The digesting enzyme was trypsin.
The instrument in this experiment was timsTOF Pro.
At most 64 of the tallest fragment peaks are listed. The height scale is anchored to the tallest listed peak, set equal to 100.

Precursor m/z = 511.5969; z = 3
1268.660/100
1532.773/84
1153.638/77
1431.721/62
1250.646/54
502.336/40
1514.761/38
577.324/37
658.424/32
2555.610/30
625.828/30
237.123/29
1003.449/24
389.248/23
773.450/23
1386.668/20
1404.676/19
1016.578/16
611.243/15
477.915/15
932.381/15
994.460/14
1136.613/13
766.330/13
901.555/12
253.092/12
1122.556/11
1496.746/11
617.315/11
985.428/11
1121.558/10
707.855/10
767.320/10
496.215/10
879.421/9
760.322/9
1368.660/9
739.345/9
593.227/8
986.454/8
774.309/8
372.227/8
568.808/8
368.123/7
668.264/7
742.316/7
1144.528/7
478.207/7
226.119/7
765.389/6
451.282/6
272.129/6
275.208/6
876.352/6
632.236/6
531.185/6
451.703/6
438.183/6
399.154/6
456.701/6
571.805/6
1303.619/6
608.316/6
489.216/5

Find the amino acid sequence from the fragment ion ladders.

A precursor at m/z 511.5969 with charge 3+ means a neutral mass of 1531.769 Da.

Start at 19.018 (water plus a proton) and follow the y series from the C-terminus:
y2 275.208: +256.190 = a gap consistent with K + K
y3 389.248: +114.040 = N
y4 502.336: +113.088 = L/I
y(n) 658.424: +156.088 = possibly R, or G + V (order not shown)
y(n) 773.450: +115.026 = D
y(n) 901.555: +128.105 = K
y(n) 1016.578: +115.023 = D
y(n) 1153.638: +137.060 = H
y(n) 1268.660: +115.022 = D
y(n) 1431.721: +163.061 = Y
Step from the final y ion to the whole peptide (MH+): 101.06 = T

b ladder (N-terminus first), start = proton (1.007):
b(n) 632.236: +631.229 = a gap that this step does not resolve
b(n) 760.322: +128.086 = K
b(n) 932.381: +172.059 = possibly D + G (order not shown)
b(n) 1144.528: +212.147 = possibly L/I + V (order not shown)
b(n) 1386.668: +242.140 = possibly E + L/I, or K + N (order not shown)
MH+ minus water minus the last b ion: 128.10 = K

Between the cleavages of b 932.381 and y 658.424, by the precursor mass: 57.02 = G
Between the cleavages of b 932.381 and y 502.336, by the precursor mass: 99.07 = V
Between the cleavages of b 1386.668 and y 275.208, by the precursor mass: 128.09 = K

The matched peptide reads TYDHDKDGVINKK and has a calculated mass of 1531.763 Da. The masses do not tell L from I, so that choice is not read from the ladders.

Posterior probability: 0.99
Fragment matches: 237.123 (a2+), 253.092 (DH internal), 275.208 (y2+), 368.123 (DHD internal), 372.227 (y3-NH3+), 389.248 (y3+), 438.183 (b7++), 451.282 (y8++), 477.915 (y12+++), 496.215 (DHDK internal), 502.336 (y4+), 531.185 (YDHD internal), 568.808 (y10-NH3++), 577.324 (y10++), 625.828 (y11-H2O++), 632.236 (b5+), 658.424 (y6+), 707.855 (y12-NH3++), 742.316 (b6-H2O+), 760.322 (b6+), 773.450 (y7+), 901.555 (y8+), 932.381 (b8+), 1016.578 (y9+), 1136.613 (y10-NH3+), 1144.528 (b10+), 1153.638 (y10+), 1250.646 (y11-H2O+), 1268.660 (y11+), 1368.660 (b12-H2O+), 1386.668 (b12+), 1431.721 (y12+), 1532.773 (parent+)